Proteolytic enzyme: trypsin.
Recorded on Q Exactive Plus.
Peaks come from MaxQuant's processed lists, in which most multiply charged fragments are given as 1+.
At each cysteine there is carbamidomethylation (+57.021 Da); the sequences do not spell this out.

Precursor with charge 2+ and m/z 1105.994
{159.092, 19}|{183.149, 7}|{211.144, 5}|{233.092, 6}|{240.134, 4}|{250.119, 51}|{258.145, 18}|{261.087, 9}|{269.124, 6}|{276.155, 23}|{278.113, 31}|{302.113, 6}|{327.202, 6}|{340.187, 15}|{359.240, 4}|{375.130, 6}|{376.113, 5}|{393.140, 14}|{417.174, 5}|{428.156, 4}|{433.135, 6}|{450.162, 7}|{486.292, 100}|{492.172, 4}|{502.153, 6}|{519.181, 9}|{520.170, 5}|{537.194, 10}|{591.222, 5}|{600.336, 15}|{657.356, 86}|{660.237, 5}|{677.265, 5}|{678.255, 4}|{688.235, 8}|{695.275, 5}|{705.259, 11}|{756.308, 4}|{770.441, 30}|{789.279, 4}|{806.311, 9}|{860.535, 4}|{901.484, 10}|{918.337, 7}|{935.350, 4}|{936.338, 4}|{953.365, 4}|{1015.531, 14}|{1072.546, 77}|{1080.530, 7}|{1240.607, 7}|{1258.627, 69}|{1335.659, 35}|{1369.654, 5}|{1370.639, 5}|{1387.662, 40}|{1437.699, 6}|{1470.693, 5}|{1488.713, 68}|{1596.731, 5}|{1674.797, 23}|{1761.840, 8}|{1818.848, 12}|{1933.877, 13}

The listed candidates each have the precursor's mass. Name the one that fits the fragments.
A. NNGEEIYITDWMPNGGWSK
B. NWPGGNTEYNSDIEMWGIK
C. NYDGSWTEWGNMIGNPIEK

The peptide is NYDGSWTEWGNMIGNPIEK (C). Number of matched b and y ions: 0 for A, 0 for B and 20 for C.

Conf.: 0.99
Annotated peaks: y(2) = 276.155, y(4) = 486.292, y(5) = 600.336, y(6) = 657.356, y(7) = 770.441, y(8) = 901.484, y(9) = 1015.531, y(10) = 1072.546, y(11) = 1258.627, y(12) = 1387.662, y(13) = 1488.713, y(14) = 1674.797, y(15) = 1761.840, y(16) = 1818.848, y(17) = 1933.877, b(2) = 278.113, b(3) = 393.140, b(4) = 450.162, b(5) = 537.194, b(8) = 953.365, y(2)-H2O = 258.145, y(11)-H2O = 1240.607, y(12)-H2O = 1369.654, y(12)-NH3 = 1370.639, y(13)-H2O = 1470.693, b(2)-NH3 = 261.087, b(3)-H2O = 375.130, b(3)-NH3 = 376.113, b(4)-NH3 = 433.135, b(5)-H2O = 519.181, b(5)-NH3 = 520.170, b(6)-H2O = 705.259, b(7)-H2O = 806.311, b(8)-H2O = 935.350, b(8)-NH3 = 936.338, a(2) = 250.119, int PI-CO = 183.149, int PI = 211.144, int GNP = 269.124, int PIE = 340.187, int WTE = 417.174, imm. W = 159.092